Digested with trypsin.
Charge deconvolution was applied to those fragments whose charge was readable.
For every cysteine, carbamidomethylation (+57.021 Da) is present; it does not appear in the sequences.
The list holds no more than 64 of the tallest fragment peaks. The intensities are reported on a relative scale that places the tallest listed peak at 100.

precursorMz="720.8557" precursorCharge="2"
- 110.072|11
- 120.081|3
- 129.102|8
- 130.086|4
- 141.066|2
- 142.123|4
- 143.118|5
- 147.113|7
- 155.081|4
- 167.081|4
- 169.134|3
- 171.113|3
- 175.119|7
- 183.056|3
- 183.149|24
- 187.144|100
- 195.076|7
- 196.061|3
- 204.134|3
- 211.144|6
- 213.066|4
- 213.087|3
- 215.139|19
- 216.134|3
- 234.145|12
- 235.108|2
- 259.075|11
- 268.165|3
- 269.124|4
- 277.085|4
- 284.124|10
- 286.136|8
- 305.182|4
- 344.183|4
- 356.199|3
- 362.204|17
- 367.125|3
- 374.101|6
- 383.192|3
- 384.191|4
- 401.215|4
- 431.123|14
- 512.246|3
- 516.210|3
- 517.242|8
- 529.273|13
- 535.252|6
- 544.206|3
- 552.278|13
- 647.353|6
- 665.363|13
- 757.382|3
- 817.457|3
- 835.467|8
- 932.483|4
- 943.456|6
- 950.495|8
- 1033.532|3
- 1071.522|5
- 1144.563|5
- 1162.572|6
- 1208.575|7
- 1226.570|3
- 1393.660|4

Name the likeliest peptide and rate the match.
TIEM[Oxidation]DGLLW[Trp->Kynurenin]GASK
Confidence: highly likely

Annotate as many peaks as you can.
129.102: y(1)-H2O; 130.086: y(1)-NH3; 143.118: internal GL-CO; 147.113: y(1); 171.113: internal GL; 187.144: a(2); 215.139: b(2); 216.134: y(2)-H2O; 234.145: y(2); 259.075: internal EM[Oxidation]-H2O; 277.085: internal EM[Oxidation]; 305.182: y(3); 344.183: b(3); 362.204: y(4); 535.252: y(5)-NH3; 552.278: y(5); 647.353: y(6)-H2O; 665.363: y(6); 817.457: y(8)-H2O; 835.467: y(8); 932.483: y(9)-H2O; 950.495: y(9); 1033.532: y(10)-CH4SO; 1162.572: y(11)-CH4SO; 1226.570: y(11)

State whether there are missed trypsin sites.
None were missed.